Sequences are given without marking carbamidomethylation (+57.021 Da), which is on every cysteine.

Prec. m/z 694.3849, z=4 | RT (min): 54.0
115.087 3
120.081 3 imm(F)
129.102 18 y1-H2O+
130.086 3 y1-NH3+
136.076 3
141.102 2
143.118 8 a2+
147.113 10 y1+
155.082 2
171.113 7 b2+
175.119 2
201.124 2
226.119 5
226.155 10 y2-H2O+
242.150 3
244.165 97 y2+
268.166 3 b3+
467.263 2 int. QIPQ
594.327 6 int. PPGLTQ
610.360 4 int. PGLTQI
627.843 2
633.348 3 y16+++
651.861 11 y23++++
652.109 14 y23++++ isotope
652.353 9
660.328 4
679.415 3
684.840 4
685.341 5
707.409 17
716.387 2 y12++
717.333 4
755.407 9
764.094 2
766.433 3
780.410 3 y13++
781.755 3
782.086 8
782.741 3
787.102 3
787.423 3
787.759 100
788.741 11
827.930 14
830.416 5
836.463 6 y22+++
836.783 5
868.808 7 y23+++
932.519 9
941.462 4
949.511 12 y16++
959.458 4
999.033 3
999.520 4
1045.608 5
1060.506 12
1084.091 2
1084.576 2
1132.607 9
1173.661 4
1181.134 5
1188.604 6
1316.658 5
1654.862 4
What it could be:
1. VAPPGLTQIPQIQKTEISFRPNDPK [90%]
Modified residues: none; Formula: C125H204N34O37; Calculated mass: 2773.5127 Da; Precursor mass error: -0.8 ppm; Explained intensity: 42%; Backbone bonds with an ion: 7 of 24; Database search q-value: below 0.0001; Neutral mass: 2773.510 Da; Order not shown by the fragments: V1-A2, P4-I9, P10-I12, K14-D23

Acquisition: Species in the dataset: Homo sapiens and Mus musculus. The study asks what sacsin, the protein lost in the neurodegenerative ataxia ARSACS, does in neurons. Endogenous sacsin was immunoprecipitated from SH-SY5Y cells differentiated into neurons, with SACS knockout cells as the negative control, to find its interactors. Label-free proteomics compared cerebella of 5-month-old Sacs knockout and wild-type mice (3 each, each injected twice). Sample details: strain: C57BL/6; material: cerebellum; genotype: Sacs knockout; extract: whole tissue lysate (8 M urea); method: Orbitrap Exploris 480. Protease: trypsin. Fragmentation method: HCD.